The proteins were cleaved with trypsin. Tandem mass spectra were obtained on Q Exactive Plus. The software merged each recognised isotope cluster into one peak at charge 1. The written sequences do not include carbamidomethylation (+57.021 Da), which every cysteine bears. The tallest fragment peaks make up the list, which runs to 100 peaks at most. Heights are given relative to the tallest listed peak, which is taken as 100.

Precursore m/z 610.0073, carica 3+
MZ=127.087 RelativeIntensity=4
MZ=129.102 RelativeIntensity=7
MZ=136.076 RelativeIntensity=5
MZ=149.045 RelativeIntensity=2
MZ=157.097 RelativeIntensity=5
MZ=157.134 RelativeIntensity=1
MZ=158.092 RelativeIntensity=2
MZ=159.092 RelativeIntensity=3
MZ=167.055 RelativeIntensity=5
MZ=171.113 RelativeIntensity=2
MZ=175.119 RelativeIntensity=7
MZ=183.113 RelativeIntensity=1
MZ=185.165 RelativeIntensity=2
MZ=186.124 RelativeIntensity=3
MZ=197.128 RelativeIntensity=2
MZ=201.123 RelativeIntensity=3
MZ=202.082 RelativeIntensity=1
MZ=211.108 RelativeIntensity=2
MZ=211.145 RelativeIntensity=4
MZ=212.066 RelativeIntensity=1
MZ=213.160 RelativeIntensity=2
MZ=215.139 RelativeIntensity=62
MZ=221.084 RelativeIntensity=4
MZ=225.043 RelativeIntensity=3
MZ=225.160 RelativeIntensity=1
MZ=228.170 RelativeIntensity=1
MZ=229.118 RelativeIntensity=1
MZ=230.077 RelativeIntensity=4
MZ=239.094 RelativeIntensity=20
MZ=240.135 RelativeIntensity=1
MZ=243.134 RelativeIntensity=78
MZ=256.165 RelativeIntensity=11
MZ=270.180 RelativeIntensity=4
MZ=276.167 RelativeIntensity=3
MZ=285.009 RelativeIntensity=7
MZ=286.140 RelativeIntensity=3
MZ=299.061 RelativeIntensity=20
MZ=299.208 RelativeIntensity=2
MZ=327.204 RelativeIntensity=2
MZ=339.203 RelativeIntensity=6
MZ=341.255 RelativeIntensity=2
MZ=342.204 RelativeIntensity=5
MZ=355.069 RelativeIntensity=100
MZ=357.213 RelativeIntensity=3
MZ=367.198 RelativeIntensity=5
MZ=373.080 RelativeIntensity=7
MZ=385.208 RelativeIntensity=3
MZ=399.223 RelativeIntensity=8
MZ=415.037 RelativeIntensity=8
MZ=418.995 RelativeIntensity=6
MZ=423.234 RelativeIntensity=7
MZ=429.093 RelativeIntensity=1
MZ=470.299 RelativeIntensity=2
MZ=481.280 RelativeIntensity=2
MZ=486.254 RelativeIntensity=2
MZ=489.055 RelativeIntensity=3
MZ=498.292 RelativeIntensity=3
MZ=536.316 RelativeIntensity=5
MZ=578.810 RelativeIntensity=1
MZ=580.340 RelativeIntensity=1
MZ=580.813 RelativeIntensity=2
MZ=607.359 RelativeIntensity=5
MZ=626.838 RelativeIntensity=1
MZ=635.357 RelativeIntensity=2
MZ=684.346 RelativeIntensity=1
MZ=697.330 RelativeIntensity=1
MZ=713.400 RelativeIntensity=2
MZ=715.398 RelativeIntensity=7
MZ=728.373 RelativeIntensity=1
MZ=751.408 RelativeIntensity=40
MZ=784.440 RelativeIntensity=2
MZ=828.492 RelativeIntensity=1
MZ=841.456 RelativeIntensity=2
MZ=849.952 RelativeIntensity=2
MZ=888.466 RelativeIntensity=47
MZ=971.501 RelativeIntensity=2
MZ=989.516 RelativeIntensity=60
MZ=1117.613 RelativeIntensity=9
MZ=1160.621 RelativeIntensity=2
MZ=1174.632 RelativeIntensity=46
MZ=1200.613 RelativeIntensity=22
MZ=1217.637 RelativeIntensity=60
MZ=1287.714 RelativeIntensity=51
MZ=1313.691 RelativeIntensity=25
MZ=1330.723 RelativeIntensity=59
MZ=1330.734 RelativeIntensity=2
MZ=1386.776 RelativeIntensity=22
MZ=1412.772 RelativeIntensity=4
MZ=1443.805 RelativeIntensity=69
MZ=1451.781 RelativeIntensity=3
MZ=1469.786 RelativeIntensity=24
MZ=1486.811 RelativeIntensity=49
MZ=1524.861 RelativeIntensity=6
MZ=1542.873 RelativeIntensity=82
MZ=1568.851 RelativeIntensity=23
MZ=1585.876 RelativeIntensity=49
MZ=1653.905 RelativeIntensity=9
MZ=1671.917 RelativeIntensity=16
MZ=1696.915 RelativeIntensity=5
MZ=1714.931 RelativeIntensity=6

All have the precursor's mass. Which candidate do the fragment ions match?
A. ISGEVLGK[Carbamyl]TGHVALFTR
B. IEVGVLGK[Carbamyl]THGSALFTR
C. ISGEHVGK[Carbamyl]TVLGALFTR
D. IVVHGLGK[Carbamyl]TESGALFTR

IEVGVLGK[Carbamyl]THGSALFTR, choice B.

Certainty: fairly confident, 90%
Assignments: 243.134 [b2]; 215.139 [a2]; 989.516 [y9]; 1217.637 [y11]; 1330.723 [y12]; 1585.876 [y15]; 1486.811 [y14]; 888.466 [y8]; 751.408 [y7]; 1313.691 [y12-NH3]; 1469.786 [y14-NH3]; 1568.851 [y15-NH3]; 1200.613 [y11-NH3]; 256.165 [VGV internal]; 1653.905 [b16]; 399.223 [b4]; 129.102 [VG-CO internal]; 175.119 [y1]; 423.234 [y3]; 715.398 [y13++]; 1714.931 [y16]; 536.316 [y4]; 1696.915 [y16-H2O]; 157.097 [VG internal]; 607.359 [y5]; 342.204 [b3]; 270.180 [GVL internal]; 1412.772 [y13-NH3]; 276.167 [y2]; 286.140 [EVG internal]; 201.123 [EV-CO internal]; 385.208 [EVGV internal]; 498.292 [b5]; 470.299 [a5]; 1160.621 [y10]; 580.813 [y10++]; 327.204 [GVLG internal]; 213.160 [VL internal]; 185.165 [VL-CO internal]; 971.501 [y9-H2O]; 784.440 [y15-H2O++]; 171.113 [LG internal]; 486.254 [y9-H2O++]; 211.108 [EV-H2O internal]; 158.092 [y1-NH3]; 229.118 [EV internal]